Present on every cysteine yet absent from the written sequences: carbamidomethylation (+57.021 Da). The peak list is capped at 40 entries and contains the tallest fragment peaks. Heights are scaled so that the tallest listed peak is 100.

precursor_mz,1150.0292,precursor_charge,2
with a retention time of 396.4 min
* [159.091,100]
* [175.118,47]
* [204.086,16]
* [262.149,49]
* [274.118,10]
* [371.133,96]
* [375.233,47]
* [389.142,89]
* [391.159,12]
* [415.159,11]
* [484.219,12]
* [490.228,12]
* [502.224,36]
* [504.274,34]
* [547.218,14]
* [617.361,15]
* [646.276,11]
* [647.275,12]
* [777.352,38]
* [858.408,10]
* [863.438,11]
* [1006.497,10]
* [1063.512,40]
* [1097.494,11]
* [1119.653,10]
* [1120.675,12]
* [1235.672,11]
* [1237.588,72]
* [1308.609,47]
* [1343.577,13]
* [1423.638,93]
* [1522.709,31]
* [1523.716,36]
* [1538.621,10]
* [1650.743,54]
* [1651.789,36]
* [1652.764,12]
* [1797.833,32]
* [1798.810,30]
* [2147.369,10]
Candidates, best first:
- DSWIFGAVDASSGGSNMLEISR, probability 0.90
Formula: C98H151N27O35S
Theoretical neutral mass: 2298.0587 Da
Error: -6.4 ppm
Intensity explained: 75%
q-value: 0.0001
Protein: glutamate carboxypeptidase II (TRIADDRAFT_64334, B3SAI0)
Residues: 308-329
Peaks accounted for:
- 175.118: y1
- 262.149: y2
- 375.233: y3
- 504.274: y4
- 617.361: y5
- 1006.497: y9
- 1063.512: y10
- 1237.588: y12
- 1308.609: y13
- 1423.638: y14
- 1522.709: y15
- 1797.833: y18
- 389.142: b3
- 502.224: b4
- 777.352: b7
- 371.133: b3-H2O
- 484.219: b4-H2O
- 858.408: b8-H2O
- 274.118: SW internal
- 159.091: Imm-W
- 1523.716: y15 M+1

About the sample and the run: Biological source: Trichoplax sp. H2. Sample conditions: material: whole animals. For digestion, trypsin was used. Peptides were fragmented with HCD and the spectra were recorded on Q Exactive.